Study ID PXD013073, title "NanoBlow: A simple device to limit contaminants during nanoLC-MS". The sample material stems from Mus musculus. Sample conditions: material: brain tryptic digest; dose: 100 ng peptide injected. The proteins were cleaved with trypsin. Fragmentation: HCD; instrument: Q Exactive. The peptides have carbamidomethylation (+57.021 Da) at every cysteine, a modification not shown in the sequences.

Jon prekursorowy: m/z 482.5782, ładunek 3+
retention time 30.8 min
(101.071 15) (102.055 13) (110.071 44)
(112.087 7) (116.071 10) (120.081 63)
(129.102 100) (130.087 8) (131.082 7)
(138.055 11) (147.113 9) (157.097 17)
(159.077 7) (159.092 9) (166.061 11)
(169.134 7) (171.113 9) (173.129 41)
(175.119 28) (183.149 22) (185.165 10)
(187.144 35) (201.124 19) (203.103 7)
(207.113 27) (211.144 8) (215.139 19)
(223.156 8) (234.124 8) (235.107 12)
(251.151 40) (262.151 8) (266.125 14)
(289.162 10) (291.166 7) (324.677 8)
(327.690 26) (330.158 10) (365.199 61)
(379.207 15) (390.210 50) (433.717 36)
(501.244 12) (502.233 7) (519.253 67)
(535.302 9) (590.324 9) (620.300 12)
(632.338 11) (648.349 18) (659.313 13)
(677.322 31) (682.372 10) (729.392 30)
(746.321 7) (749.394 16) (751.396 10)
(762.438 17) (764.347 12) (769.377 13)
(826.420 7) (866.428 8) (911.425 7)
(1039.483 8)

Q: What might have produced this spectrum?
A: GVLHQFSGTETNR
P(correct): 99%

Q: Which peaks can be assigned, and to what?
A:
imm. Q 101.07
imm. E 102.06
imm. H 110.07
imm. R-NH3 112.09
imm. F 120.08
a2 129.10
int GT-CO 131.08
b2 157.10
int GT 159.08
y1 175.12
int FS-CO 207.11
int LH-CO 223.16
int FS 235.11
int LH 251.15
int HQ 266.13
y2 289.16
y6-H2O++ 330.16
int LHQ 379.21
y3 390.21
y4-H2O 501.24
y4 519.25
b5 535.30
y5 620.30
y6-H2O 659.31
y6 677.32
b6 682.37
b7-H2O 751.40
y7 764.35
b8 826.42
y8 911.43
y9 1039.48

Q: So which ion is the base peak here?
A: m/z: 129.102 | Ion: a2 | Description: the first 2 residues (GV), charge 1+, minus CO

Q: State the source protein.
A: Adenylate kinase 4, mitochondrial (Ak4, Q9WUR9), residues 189 to 201.

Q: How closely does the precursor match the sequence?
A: The expected m/z is 482.5759, making the error +4.8 ppm.

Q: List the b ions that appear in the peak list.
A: b2, b5, b6 and b8.